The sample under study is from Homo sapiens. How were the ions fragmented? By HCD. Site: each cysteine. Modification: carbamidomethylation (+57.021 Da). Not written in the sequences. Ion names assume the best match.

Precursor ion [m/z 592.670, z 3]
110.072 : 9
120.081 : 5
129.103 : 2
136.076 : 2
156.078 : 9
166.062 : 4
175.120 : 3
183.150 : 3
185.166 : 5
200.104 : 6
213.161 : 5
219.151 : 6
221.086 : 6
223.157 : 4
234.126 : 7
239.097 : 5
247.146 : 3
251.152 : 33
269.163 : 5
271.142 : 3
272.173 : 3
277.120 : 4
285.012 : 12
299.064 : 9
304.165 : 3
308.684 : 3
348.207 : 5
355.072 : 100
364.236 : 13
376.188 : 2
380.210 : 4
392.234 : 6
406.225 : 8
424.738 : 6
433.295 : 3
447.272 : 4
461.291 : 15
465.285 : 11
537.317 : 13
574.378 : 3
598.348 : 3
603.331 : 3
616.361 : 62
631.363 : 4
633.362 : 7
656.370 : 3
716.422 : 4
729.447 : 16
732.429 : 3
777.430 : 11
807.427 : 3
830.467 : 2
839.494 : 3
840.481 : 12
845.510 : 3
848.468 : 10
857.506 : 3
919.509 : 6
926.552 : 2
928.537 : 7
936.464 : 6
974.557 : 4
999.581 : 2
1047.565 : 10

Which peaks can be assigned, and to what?
y1+ 156.078
y2+ 269.163
y3+ 406.225
y5+ 616.361
y5++ 308.684
y6+ 729.447
y7+ 857.506
y8+ 928.537
y9+ 999.581
y12++ 656.370
b2+ 251.152
b3+ 364.236
b4+ 465.285
b7+ 777.430
b8+ 848.468
b8++ 424.738
b9+ 919.509
b10+ 1047.565
y7-NH3+ 840.481
b4-H2O+ 447.272
b6-H2O+ 631.363
b7-H2O++ 380.210
a2+ 223.157
int. QA 200.104
int. QAA 271.142
int. PLH 348.207
int. LPLH 461.291
imm(H) 110.072

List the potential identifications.
  LHLTPSQAAQLPLHLH (confidence 99%)